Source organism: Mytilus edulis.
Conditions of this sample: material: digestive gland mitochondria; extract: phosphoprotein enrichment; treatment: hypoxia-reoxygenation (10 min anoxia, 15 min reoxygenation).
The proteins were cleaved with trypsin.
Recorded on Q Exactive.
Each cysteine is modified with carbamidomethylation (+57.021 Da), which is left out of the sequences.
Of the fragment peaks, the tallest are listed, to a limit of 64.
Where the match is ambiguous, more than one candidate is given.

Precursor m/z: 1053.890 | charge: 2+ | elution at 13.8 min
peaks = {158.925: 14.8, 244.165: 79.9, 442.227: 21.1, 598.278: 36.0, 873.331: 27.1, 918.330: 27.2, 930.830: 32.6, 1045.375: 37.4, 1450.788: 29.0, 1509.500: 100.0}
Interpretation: MDDEDDRNNSSDDGCHPK
Confidence: tentative
Fragment ions:
y2: 244.17
y5: 598.28
y15++: 873.33
precursor-NH3++: 1045.38
b13: 1509.50